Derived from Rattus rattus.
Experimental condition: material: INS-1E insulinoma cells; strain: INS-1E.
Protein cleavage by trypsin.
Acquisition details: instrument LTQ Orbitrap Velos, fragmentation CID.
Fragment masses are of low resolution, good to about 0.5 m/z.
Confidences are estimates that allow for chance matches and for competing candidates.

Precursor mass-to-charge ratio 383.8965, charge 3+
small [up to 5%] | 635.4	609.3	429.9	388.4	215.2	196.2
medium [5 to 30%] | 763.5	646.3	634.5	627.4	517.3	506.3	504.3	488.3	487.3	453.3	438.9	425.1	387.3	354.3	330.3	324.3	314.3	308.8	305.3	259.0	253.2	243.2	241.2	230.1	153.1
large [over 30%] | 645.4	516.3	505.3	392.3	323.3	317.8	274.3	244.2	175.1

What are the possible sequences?
[iTRAQ8plex]-SIEEIVR (highly likely, 95%)

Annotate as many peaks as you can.
175.1 → y_1
253.2 → b_2^2
259.0 → y_4^2
274.3 → y_2
314.3 → y_5-H2O^2
317.8 → b_3^2
323.3 → y_5^2
387.3 → y_3
388.4 → y_3 13C
392.3 → b_1
429.9 → b_5-H2O^2
438.9 → b_5^2
487.3 → b_2-H2O
505.3 → b_2
506.3 → b_2 13C
516.3 → y_4
517.3 → y_4 13C
627.4 → y_5-H2O
634.5 → b_3
635.4 → b_3 13C
645.4 → y_5
646.3 → y_5 13C
763.5 → b_4

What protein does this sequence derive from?
Flap endonuclease 1 (Fen1, Q5XIP6, Rattus norvegicus), residues 255 to 261.

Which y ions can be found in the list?
y1, y2, y3, y4 and y5.

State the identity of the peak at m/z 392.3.
What appears at m/z 392.3 is b_1, namely the first residue (S), charge 1+.

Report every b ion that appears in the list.
b1, b2, b3, b4 and b5.